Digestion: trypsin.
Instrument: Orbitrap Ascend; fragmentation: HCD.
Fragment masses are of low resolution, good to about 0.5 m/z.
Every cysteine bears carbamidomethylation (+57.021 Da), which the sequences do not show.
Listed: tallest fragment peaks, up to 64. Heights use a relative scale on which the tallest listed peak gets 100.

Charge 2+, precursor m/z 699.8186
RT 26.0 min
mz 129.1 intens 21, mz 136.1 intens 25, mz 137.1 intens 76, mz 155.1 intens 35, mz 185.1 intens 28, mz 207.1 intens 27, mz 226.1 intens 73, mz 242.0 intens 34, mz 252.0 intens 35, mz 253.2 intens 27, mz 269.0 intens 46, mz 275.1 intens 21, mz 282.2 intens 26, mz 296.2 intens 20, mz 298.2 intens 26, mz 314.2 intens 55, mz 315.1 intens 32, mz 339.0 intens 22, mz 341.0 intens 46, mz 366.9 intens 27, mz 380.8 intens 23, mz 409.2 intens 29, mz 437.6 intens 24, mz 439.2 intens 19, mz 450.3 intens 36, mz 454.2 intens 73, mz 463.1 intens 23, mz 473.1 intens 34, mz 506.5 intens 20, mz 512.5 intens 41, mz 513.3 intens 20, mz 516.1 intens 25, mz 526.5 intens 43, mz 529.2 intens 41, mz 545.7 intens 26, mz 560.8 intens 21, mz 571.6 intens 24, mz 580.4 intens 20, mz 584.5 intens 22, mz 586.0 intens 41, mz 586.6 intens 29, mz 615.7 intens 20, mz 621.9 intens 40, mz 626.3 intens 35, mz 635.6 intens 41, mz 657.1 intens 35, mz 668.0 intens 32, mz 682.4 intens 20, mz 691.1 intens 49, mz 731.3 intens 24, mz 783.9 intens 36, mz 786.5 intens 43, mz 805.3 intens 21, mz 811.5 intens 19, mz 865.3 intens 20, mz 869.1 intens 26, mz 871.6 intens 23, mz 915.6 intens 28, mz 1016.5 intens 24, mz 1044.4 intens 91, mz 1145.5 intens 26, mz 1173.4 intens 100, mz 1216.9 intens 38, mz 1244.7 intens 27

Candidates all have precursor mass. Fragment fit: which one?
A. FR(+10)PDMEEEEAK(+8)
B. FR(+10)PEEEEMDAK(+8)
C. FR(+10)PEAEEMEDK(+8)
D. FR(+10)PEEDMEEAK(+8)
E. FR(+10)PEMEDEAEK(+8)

Candidate A. b and y ions matched to peaks: 12 for A, 8 for B, 5 for C, 10 for D and 6 for E.

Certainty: 0.99
Peak identities: 1173.4 -> b9, 1044.4 -> b8, 137.1 -> y1-18, 226.1 -> y2, 314.2 -> b2, 691.1 -> precursor-18(2+), 786.5 -> b6, 626.3 -> y10(2+), 155.1 -> y1, 657.1 -> b5, 915.6 -> b7, 1244.7 -> b10, 296.2 -> b2-18